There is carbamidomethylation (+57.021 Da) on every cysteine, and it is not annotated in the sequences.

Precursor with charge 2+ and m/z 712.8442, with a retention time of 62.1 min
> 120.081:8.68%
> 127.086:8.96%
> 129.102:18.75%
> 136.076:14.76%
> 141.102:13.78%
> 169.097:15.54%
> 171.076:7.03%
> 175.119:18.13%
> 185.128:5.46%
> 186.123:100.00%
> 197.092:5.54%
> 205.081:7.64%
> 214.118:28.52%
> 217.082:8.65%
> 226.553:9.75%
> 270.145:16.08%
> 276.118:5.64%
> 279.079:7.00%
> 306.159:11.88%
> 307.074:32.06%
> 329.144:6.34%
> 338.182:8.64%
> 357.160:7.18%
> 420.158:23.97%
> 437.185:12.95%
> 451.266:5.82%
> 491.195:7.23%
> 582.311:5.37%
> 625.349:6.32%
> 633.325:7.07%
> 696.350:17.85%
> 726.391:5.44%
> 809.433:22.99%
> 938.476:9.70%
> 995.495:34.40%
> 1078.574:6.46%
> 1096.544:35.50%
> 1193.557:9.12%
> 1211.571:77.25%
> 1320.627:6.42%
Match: NVDTGEINMIYR (50%) / NVDTGELNMIYR (50%)
I/L variants: identical fragment masses.
Observed mass: 1423.674 Da
Explained peaks for the leading candidate:
175.119: y1
338.182: y2
451.266: y3
582.311: y4
696.350: y5
809.433: y6
938.476: y7
995.495: y8
1096.544: y9
1211.571: y10
214.118: b2
329.144: b3
1193.557: y10-H2O
197.092: b2-NH3
186.123: a2
217.082: DT internal
136.076: imm Y

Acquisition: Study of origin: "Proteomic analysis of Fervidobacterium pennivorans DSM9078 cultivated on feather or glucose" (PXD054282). Derived from Fervidobacterium pennivorans DSM 9078. Experimental condition: strain: DSM 9078; genome: CP003260. The digestion used trypsin. Instrument used: Orbitrap Exploris 480.